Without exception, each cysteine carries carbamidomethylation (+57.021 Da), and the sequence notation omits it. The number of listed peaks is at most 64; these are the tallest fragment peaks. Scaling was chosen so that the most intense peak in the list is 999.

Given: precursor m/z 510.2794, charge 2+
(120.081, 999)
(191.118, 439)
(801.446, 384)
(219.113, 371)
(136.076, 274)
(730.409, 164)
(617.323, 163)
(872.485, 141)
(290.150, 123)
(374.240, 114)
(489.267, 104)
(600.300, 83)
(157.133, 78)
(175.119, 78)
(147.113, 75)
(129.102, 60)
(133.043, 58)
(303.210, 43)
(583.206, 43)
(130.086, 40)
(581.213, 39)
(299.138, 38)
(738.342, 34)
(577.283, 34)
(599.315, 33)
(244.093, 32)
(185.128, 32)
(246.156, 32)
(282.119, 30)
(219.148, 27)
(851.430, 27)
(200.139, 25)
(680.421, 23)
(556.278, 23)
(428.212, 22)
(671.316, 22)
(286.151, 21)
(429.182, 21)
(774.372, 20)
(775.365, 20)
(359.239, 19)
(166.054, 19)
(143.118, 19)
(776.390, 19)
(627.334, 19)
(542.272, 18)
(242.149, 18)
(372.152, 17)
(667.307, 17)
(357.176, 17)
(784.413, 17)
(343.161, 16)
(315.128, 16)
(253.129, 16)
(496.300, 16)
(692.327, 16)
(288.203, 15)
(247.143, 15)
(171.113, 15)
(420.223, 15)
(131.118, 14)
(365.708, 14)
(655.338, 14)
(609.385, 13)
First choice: no confident match

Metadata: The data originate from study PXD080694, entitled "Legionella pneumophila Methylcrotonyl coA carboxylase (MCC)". Species listed for the study: Legionella pneumophila subsp. pneumophila and Legionella pneumophila subsp. pneumophila str. Philadelphia 1. Sample conditions: strain: Philadelphia 1 (ATCC 33152); extract: StrepXT affinity purification, SDS-PAGE gel band. Peptides were produced with trypsin as the protease. Run on Orbitrap Exploris 240.